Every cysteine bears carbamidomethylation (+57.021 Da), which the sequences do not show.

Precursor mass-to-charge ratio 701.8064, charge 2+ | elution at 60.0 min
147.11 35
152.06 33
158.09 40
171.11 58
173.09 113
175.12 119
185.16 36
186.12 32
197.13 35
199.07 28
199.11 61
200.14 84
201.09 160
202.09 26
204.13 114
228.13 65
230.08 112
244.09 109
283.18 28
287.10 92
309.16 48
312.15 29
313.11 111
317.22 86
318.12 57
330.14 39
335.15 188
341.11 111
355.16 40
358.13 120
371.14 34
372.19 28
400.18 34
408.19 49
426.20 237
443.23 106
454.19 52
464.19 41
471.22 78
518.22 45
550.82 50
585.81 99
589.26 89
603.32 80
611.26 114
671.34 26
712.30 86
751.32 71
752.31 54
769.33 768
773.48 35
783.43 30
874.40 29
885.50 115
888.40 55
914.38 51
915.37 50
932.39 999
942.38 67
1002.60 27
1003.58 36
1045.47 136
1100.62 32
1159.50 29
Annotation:
y7 932.39
y6 769.33
y2 335.15
y8 1045.47
b4 358.13
y1 175.12
y4 611.26
internal-DN 230.08
b4-NH3 341.11
b3 244.09
a5 443.23
internal-GDN 287.10
y5 712.30
internal-NL-CO 200.14
b5 471.22
y6-H2O 751.32
internal-NL 228.13
y2-NH3 318.12
y6-NH3 752.31
b5-NH3 454.19
y7-H2O 914.38
y7-NH3 915.37
y3 464.19
y1-NH3 158.09
a4 330.14
internal-GDNL 400.18
Best match: AGDNLYGTFECR
Confidence: confident, 99%
PTMs: only the fixed ones | Calculated mass: 1401.5983 Da | Error: -0.0 ppm | Matched intensity: 62% | Bonds covered: 9 of 11 | Source protein: DNA topoisomerase 4 subunit A (parC, Q1LKD0) | Position in protein: 559-570 | Order not shown by the fragments: A1-D3

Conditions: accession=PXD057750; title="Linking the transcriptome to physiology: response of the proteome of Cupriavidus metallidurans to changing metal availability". Species sampled: Cupriavidus metallidurans CH34. Recorded for this sample: medium: Tris-buffered mineral salt medium with sodium gluconate. Digestion: trypsin. Which instrument and fragmentation? Orbitrap Exploris 480 and HCD.